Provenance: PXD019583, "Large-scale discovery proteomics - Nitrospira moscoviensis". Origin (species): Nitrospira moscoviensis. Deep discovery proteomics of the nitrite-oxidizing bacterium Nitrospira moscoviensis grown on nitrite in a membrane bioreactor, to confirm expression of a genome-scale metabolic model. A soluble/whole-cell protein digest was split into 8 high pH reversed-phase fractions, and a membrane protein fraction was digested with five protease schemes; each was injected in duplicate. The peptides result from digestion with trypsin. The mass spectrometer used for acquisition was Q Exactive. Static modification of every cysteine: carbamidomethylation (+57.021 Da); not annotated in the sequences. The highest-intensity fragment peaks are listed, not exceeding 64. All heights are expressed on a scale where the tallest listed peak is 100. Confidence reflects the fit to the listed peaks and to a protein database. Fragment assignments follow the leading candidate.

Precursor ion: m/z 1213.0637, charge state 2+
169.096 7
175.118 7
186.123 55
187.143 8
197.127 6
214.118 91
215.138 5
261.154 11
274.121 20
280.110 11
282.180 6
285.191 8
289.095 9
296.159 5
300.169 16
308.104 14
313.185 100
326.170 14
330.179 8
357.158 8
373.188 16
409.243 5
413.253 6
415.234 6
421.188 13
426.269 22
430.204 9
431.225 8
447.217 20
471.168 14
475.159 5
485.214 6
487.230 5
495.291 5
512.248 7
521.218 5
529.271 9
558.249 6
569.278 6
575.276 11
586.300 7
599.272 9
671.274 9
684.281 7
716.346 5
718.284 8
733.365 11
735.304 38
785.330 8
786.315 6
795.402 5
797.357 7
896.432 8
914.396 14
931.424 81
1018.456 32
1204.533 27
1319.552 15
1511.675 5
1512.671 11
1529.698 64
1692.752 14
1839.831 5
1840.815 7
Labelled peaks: {"186.123": "a(2)", "197.127": "PV internal", "214.118": "b(2)", "261.154": "y(2)", "274.121": "LC internal", "280.110": "CF-28 internal", "285.191": "a(3)", "289.095": "CQ internal", "296.159": "b(3)-17", "308.104": "CF internal", "313.185": "b(3)", "326.170": "PLD internal", "357.158": "PVC internal", "373.188": "VLC internal", "409.243": "b(4)-17", "421.188": "LCF internal", "426.269": "b(4)", "447.217": "y(4)", "471.168": "CFY internal", "475.159": "CQGE internal", "485.214": "PVCQ internal", "512.248": "PLDW internal", "558.249": "y(5)-17", "575.276": "y(5)", "586.300": "b(5)", "671.274": "PVCQGE internal", "716.346": "b(6)-17", "718.284": "y(6)-17", "733.365": "b(6)", "735.304": "y(6)", "896.432": "b(7)", "914.396": "y(8)-17", "931.424": "y(8)", "1018.456": "y(9)", "1204.533": "y(10)", "1319.552": "y(11)", "1511.675": "y(13)-18", "1512.671": "y(13)-17", "1529.698": "y(13)", "1692.752": "y(14)", "1839.831": "y(15)"}
Likeliest peptide: NVVLCFYPLDWSPVCQGENK
Conf.: very high
Monoisotopic mass: 2424.1242 Da; Matched intensity: 83%; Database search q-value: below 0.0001; Protein: Peroxiredoxin (bcp2, A0A0K2GIB3); Observed mass: 2424.113 Da; Residues the ladder does not order: N1-V2, P8-L9, P13-V14, G17-E18, N19-K20